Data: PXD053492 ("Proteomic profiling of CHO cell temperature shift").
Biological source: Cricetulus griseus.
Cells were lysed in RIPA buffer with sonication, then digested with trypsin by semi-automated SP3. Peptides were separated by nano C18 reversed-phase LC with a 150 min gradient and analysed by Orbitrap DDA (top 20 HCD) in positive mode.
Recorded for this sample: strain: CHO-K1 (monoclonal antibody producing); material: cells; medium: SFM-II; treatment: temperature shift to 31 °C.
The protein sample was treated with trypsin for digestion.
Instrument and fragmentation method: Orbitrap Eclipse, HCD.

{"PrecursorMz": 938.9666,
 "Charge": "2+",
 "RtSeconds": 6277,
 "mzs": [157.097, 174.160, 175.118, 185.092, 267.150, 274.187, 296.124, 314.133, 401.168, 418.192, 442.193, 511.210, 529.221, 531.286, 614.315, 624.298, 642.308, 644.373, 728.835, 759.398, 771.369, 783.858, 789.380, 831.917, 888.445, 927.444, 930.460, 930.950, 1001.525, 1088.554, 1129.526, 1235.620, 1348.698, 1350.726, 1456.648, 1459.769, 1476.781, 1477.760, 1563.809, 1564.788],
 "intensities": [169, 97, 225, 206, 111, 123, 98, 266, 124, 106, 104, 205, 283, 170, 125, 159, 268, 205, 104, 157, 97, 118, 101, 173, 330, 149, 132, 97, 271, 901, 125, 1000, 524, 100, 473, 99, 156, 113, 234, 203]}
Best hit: SPESQLFSIEDIQEVR
Assignment confidence: 0.99
Chemical formula: C81H129N21O30; Calculated mass: 1875.9214 Da; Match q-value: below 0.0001; Neutral mass: 1875.919 Da; Order not fixed by the main ion series: S1-P2, Q13-E14
Fragment ions: y10 (1235.62); y9 (1088.55); y11 (1348.70); y7 (888.45); b5 (529.22); y8 (1001.53); b6 (642.31); b3 (314.13); y13 (1563.81); y1 (175.12); b2 (185.09); b5-18 (511.21); y5 (644.37); y4 (531.29); a2 (157.10); b6-18 (624.30); y6 (759.40); y12 (1476.78); p-17^2+ (930.46); a6 (614.32); b4 (401.17); y2 (274.19); PESQ internal (442.19); b7 (789.38); b3-18 (296.12); b7-18 (771.37)